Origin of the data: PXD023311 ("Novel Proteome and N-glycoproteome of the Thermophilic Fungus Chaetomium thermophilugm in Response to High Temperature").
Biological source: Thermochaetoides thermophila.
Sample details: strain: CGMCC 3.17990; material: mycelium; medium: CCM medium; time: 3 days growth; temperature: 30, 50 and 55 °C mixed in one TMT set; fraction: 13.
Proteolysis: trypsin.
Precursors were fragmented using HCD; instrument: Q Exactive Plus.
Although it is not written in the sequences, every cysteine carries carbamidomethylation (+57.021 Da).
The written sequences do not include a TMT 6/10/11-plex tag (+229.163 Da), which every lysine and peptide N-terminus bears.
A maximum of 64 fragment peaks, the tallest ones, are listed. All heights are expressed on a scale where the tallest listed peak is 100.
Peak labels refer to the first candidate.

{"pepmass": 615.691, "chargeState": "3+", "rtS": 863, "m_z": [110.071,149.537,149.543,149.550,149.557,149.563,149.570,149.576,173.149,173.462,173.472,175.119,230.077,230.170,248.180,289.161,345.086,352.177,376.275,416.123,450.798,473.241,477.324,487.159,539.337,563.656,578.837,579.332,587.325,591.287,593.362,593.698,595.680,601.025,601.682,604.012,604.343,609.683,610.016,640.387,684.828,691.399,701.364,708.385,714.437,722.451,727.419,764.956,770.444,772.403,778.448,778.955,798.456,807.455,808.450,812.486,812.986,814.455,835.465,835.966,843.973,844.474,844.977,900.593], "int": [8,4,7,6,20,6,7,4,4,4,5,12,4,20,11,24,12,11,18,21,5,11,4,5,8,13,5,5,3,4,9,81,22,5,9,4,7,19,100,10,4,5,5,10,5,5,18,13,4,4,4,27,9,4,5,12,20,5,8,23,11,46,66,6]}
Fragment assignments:
175.119,y(1)
289.161,y(2)
352.177,y(5) 2+
473.241,y(7) 2+
900.593,b(4)
450.798,b(4) 2+
714.437,b(8) 2+
778.955,b(9) 2+
770.444,b(9)-NH3 2+
609.683,parent-H2O 3+
610.016,parent-NH3 3+
230.170,cleaved tag
Proposed sequence: KLAELEREENR
Confidence: firm, 99%
Molecular formula: C73[13C]8H139N21[15N]2O25
Intensity explained: 29%
Cleavages seen: 5 of 10
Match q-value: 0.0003
Protein: Hsp90 chaperone protein kinase-targeting subunit (CTHT_0026190, G0S6B8)
Protein positions: 174-184
Measured neutral mass: 1844.051 Da
Stretches of unproven order: K1-E4, L5-E6, R7-E8